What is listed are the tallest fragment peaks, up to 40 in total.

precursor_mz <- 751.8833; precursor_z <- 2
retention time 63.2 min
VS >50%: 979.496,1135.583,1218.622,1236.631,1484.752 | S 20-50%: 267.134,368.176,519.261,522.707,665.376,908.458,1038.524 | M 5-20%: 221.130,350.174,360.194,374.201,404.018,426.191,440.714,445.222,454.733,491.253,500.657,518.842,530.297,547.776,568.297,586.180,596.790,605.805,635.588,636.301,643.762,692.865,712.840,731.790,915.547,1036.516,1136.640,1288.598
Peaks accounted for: [(1218.622, "b(11)-H2O"), (979.496, "b(8)"), (1236.631, "b(11)"), (1135.583, "b(10)"), (908.458, "b(7)"), (665.376, "b(5)"), (267.134, "y(2)"), (368.176, "y(3)"), (1036.516, "b(9)"), (568.297, "b(10)²⁺"), (454.733, "b(7)²⁺")]
Likeliest peptide: VFRVYNEAGVTFT - 99%
Molecular formula: C70H103N17O20; Monoisotopic mass: 1501.7565 Da; Mass error: -3.0 ppm; Share of listed intensity explained: 52%; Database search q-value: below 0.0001; Order not shown by the fragments: V1-Y5, N6-E7, F12-T13

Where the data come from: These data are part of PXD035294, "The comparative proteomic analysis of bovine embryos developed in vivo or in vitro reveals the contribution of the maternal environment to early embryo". Sampled organism(s): Bos taurus. Sample details: material: pool of 4 embryos; time: blastocyst. The protease here was trypsin. Run on timsTOF.